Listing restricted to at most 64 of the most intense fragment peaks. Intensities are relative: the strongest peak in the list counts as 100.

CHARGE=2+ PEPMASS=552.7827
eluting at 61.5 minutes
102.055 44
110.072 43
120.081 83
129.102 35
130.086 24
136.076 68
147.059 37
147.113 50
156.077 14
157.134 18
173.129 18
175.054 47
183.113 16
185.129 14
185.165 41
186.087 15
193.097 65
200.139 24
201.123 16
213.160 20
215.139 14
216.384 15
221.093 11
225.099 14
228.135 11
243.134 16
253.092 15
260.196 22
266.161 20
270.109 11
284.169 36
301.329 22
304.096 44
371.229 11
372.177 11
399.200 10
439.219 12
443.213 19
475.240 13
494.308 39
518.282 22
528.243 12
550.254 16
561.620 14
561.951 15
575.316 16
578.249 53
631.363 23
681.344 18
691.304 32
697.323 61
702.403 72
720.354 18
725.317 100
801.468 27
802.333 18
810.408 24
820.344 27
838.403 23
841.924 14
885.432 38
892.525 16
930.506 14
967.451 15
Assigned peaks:
  102.055 immonium E
  129.102 y(1)-H2O
  130.086 y(1)-NH3
  147.059 a(2)
  147.113 y(1)
  175.054 b(2)
  260.196 y(2)
  304.096 b(3)
  371.229 y(3)-H2O
  372.177 internal-LEE
  443.213 internal-ALEE
  518.282 y(4)
  631.363 y(5)
  702.403 y(6)
  801.468 y(7)
  930.506 y(8)
First choice: ACEVALEEIK
Est. probability: 0.99
Mods: none; Calculated monoisotopic mass: 1103.5533 Da; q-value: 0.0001; Protein: Brefeldin A-inhibited guanine nucleotide-exchange protein 1 (Arfgef1, G3X9K3); Residues: 36-45; Precursor neutral mass: 1103.551 Da; Residues the ladder does not order: A1-C2
Probable second peptide in the scan: NRGFCFLEYEDHK [z=3] - y(2) 284.169, y(3) 399.200, b(4) 475.240, y(4) 528.243, b(5) 578.249, y(5) 691.304, b(6) 725.317, y(6) 820.344, b(7) 838.403, b(8) 967.451

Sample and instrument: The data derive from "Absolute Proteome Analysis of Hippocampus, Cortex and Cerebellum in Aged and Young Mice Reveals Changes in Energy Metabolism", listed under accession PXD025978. Taxonomy: Mus musculus. Sample conditions: strain: C57BL/10J; extract: SDS lysate, MED FASP LysC and trypsin digest. The digestion used trypsin. Mass spectrometer Q Exactive HF, fragmentation HCD.